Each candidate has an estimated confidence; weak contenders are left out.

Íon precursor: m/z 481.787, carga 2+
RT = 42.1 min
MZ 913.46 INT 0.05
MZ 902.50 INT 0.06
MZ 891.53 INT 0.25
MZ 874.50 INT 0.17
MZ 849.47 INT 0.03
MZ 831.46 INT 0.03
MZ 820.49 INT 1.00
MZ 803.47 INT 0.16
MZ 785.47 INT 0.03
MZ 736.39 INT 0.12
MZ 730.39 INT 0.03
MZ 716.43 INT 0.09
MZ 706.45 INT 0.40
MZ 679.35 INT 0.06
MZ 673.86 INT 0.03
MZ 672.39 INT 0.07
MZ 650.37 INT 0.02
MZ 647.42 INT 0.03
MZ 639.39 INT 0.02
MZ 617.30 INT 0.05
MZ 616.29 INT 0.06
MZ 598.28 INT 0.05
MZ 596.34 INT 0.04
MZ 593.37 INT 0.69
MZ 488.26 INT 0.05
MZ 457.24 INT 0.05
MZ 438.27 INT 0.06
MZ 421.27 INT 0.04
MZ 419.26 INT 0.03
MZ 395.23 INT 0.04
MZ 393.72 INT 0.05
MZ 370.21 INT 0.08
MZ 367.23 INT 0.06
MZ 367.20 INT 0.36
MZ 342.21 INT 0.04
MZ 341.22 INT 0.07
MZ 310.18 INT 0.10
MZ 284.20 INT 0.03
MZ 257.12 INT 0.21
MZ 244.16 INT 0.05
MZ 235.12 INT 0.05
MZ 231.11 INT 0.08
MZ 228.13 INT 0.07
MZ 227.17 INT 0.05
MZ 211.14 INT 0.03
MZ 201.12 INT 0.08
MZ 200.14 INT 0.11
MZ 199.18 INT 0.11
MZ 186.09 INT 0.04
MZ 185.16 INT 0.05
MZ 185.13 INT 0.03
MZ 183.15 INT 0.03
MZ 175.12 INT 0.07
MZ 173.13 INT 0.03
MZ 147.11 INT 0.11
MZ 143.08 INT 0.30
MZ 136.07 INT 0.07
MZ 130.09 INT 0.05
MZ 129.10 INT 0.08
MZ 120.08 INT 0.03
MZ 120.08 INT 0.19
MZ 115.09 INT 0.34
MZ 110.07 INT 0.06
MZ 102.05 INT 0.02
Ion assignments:
147.11,y1+ +K
310.18,y2+ +Y
367.20,y3+ +G
593.37,y5+ +LL
706.45,y6+ +L
820.49,y7+ +N
891.53,y8+ +A
143.08,b2+ +AA
257.12,b3+ +N
370.21,b4+ +L
129.10,y1-H2O+
130.09,y1-NH3+
803.47,y7-NH3+
874.50,y8-NH3+
115.09,a2+
342.21,a4+
186.09,int. AN
199.18,int. LL-CO
200.14,int. NL-CO
227.17,int. LL
228.13,int. NL
284.20,int. LLG
341.22,int. NLL
136.07,immonium Y
ID: AANLLLGYK [99%]
Elemental formula: C45H75N11O12 | Matched intensity: 71% | Source protein: Serine/threonine-protein kinase VRK2 (VRK2, Q86Y07) | Position in protein: 169-177 | Neutral mass: 961.559 Da
Probably co-isolated: HPFSFPLENQAR (3+, m/z 481.58): y1+ 175.12, b2+ 235.12, y4+ 488.26, b5+ 616.29, y5+ 617.30, y6+ 730.39

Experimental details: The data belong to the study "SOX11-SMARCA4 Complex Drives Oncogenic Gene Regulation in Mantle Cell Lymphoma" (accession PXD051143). Source organism: Homo sapiens. Conditions of this sample: strain: JVM2; material: nuclear protein extract; genotype: BioID2-SOX11 fusion; treatment: doxycycline 0.1 ug/mL and biotin 50 uM; time: 24 h; extract: streptavidin pull-down of biotinylated proteins. Peptides were generated by digestion with trypsin. Acquisition details: instrument Orbitrap Fusion Lumos, fragmentation HCD.